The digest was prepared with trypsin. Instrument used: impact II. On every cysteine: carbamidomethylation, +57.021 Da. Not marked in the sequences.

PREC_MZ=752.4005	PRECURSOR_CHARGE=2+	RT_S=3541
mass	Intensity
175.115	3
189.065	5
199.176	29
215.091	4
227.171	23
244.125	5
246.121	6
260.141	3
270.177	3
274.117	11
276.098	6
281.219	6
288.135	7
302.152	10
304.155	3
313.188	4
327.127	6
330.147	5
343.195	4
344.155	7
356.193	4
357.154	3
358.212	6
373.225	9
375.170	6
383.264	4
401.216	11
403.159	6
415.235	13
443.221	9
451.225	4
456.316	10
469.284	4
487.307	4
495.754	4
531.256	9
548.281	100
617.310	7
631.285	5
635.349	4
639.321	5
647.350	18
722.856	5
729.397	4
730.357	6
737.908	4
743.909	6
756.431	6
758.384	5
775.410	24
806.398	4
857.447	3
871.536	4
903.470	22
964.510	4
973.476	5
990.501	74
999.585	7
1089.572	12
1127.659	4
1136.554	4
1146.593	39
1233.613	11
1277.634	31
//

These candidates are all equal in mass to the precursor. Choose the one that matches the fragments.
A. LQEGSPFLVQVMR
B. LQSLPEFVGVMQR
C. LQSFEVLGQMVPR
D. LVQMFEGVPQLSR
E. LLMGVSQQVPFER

(E)

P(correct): 99%
Matched peaks: y4 548.28, y8 990.50, y10 1146.59, y11 1277.63, y6 775.41, b2 227.17, y7 903.47, y5 647.35, b4 415.24, y9 1089.57, int. LMG 302.15, y4-17 531.26, int. SQQ 344.16, b3 358.21, int. MGVS 375.17, y6-17 758.38, y8-17 973.48, y11(2+) 639.32, b7 729.40, y3 451.23, y8(2+) 495.75, int. QQV 356.19, b8 857.45